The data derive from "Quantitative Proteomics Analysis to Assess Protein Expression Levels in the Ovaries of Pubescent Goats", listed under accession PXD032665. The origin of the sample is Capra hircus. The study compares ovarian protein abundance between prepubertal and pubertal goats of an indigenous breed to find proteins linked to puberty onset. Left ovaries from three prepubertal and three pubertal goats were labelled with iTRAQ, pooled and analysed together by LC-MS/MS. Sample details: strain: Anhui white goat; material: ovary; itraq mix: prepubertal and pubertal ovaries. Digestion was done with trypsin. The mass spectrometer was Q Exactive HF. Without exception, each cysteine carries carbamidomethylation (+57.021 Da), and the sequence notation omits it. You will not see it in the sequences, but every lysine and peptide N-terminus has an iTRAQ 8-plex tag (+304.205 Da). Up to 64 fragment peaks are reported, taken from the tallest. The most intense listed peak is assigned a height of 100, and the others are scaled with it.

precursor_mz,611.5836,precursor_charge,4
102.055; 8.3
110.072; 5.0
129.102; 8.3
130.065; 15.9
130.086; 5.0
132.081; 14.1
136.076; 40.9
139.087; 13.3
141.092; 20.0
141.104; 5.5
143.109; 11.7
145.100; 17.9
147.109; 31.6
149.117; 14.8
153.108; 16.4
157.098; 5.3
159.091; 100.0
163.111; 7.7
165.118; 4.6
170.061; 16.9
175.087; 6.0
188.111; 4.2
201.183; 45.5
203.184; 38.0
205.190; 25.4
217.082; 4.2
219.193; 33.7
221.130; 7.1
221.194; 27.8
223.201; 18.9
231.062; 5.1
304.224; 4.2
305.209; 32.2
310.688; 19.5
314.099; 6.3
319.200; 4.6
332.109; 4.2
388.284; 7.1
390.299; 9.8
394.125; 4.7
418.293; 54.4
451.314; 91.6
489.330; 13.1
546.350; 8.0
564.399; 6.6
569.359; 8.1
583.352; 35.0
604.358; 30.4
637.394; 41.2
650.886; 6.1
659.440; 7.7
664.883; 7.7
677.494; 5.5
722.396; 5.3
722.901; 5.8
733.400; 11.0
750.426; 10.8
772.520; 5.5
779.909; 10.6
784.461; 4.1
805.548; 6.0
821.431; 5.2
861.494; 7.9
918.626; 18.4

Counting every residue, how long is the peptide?
Length: 12 residues.

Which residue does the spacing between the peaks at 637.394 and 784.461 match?
The residue mass of phenylalanine (F) is 147.068, which matches the gap of 147.067.

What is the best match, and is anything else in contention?
IADEKYN(+0.98)DTFWK [0.98]

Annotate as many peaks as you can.
451.314 (y1 +K), 637.394 (y2 +W), 319.200 (y2++), 784.461 (y3 +F), 418.293 (b1 +I), 489.330 (b2 +A), 604.358 (b3 +D), 733.400 (b4 +E), 583.352 (b5++ +K), 664.883 (b6++ +Y), 722.396 (b7++ +N(+0.98)), 779.909 (b8++ +D), 310.688 (y2-NH3++), 821.431 (b9-H2O++), 390.299 (a1), 217.082 (int DT), 231.062 (int N(+0.98)D), 314.099 (int N(+0.98)DT-H2O), 332.109 (int N(+0.98)DT), 394.125 (int YN(+0.98)D), 102.055 (immonium E), 136.076 (immonium Y), 159.091 (immonium W), 305.209 (cleaved tag), 722.901 (b7++ isotope)

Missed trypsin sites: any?
missed=1; after K5.